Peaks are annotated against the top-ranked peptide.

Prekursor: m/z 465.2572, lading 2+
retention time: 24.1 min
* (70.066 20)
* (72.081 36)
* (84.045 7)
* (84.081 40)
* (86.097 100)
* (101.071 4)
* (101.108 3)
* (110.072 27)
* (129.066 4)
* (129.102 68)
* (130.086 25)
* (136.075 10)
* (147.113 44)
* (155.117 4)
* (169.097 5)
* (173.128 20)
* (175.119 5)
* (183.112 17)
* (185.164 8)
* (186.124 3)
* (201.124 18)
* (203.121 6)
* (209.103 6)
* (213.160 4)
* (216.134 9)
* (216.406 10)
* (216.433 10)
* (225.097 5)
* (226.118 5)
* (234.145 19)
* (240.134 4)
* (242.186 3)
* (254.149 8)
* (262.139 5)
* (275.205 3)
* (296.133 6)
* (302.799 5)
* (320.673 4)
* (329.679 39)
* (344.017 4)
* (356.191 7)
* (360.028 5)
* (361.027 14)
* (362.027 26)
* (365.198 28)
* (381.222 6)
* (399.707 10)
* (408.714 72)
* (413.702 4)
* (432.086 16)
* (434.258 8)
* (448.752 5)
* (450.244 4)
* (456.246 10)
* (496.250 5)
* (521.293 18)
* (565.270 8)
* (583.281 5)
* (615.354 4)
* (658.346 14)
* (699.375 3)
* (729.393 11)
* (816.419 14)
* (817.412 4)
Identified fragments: 147.113 y1 +K, 234.145 y2 +S, 434.258 y4 +SL, 521.293 y5 +S, 658.346 y6 +H, 329.679 y6++, 729.393 y7 +A, 365.198 y7++, 816.419 y8 +S, 408.714 y8++, 201.124 b2 +IS, 496.250 b5 +AHS, 583.281 b6 +S, 129.102 y1-H2O, 130.086 y1-NH3, 216.134 y2-H2O, 320.673 y6-H2O++, 356.191 y7-H2O++, 399.707 y8-H2O++, 183.112 b2-H2O, 254.149 b3-H2O, 565.270 b6-H2O, 173.128 a2, 456.246 prec-H2O++, 209.103 internal AH, 225.097 internal HS, 296.133 internal SAH, 84.081 imm K-NH3, 86.097 imm L/I, 101.108 imm K, 110.072 imm H
Peptide matches: {"ISAHSSLSK": "99%"}
Modified residues: none
Calculated monoisotopic mass: 928.4978 Da
Error: +2.2 ppm
Intensity explained: 72%
Taxon: Mus musculus
Residues whose order the peaks leave open: none

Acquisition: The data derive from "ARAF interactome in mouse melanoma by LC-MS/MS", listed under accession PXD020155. Taxonomy: Mus musculus. Conditions of this sample: strain: NRAS-mutated mouse melanoma cells; material: cultured melanoma cells; medium: HAM F-12 with 10% fetal bovine serum; extract: anti-ARAF immunoprecipitation, on-bead tryptic digest. The digesting enzyme was trypsin. Spectra from Q Exactive HF-X, fragmentation method HCD.